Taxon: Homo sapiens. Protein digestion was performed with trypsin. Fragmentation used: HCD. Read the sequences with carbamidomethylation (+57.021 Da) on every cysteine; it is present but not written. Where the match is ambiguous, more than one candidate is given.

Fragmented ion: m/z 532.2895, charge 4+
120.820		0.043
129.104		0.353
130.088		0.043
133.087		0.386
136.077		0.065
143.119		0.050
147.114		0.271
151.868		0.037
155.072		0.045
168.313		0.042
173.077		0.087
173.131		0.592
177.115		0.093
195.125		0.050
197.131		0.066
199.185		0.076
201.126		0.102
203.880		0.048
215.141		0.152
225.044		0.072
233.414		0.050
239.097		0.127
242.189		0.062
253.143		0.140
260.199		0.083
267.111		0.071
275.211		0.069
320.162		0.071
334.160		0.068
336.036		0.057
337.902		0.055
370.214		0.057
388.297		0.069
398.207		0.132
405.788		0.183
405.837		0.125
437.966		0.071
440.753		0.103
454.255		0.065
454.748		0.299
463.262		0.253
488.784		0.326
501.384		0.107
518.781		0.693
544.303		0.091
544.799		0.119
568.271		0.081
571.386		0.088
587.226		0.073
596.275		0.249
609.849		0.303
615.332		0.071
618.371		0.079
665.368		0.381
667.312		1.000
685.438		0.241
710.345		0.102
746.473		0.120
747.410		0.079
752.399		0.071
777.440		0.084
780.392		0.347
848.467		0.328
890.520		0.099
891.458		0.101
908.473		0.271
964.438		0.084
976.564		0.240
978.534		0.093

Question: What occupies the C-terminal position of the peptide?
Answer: K = lysine.

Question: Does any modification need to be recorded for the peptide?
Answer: No reportable modification.

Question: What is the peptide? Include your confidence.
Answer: SIEHEAIQLETENMILKK
Probability correct: 0.99

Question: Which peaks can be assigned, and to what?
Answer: [(129.104, "y(1)-H2O"), (130.088, "y(1)-NH3"), (147.114, "y(1)"), (173.131, "a(2)"), (201.126, "b(2)"), (242.189, "internal LK"), (267.111, "internal EH"), (275.211, "y(2)"), (334.160, "b(6)^2"), (388.297, "y(3)"), (488.784, "y(8)^2"), (501.384, "y(4)"), (544.303, "y(9)-H2O^2"), (544.799, "y(9)-NH3^2"), (596.275, "b(5)"), (609.849, "y(10)^2"), (665.368, "y(11)-NH3^2"), (667.312, "b(6)"), (746.473, "y(6)"), (752.399, "a(7)"), (780.392, "b(7)"), (976.564, "y(8)")]

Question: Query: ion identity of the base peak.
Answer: That's b(6) at m/z 667.312, in other words the first 6 residues (SIEHEA), charge 1+.

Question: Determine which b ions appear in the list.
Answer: b2, b5, b6 and b7.

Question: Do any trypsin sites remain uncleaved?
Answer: The sequence shows 1: after K17.